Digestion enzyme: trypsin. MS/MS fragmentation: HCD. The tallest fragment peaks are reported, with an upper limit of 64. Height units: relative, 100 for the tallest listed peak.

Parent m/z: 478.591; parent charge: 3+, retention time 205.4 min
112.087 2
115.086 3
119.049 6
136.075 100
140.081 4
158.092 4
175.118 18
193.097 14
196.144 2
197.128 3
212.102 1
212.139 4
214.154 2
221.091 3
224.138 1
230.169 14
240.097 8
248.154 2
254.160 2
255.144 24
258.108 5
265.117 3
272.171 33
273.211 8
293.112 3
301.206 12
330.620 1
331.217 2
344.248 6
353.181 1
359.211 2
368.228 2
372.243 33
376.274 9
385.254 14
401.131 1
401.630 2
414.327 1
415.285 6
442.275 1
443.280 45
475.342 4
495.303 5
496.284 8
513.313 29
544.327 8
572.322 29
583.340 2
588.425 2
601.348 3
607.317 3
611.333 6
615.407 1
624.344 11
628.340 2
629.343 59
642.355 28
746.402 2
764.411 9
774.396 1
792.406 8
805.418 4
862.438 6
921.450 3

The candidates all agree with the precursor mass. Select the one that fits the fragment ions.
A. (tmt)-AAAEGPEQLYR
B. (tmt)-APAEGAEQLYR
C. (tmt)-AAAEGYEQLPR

Candidate C. Matched b and y fragment ions: 8 for A, 2 for B and 14 for C.

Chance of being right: 99%
Assigned peaks: 112.09 [immonium R-NH3], 136.08 [immonium Y], 158.09 [y1-NH3], 175.12 [y1], 193.10 [internal GY-CO], 221.09 [internal GY], 230.17 [whole tag], 240.10 [internal EQ-H2O], 254.16 [y2-H2O], 255.14 [y2-NH3], 258.11 [internal EQ], 265.12 [internal YE-CO], 272.17 [y2], 273.21 [a1], 293.11 [internal YE], 301.21 [b1], 344.25 [a2], 368.23 [y3-NH3], 372.24 [b2], 385.25 [y3], 415.29 [a3], 443.28 [b3], 495.30 [y4-H2O], 496.28 [y4-NH3], 513.31 [y4], 544.33 [a4], 572.32 [b4], 601.35 [a5], 611.33 [b5-H2O], 624.34 [y5-H2O], 629.34 [b5], 642.36 [y5], 764.41 [a6], 774.40 [b6-H2O], 792.41 [b6], 805.42 [y6], 862.44 [y7], 921.45 [b7]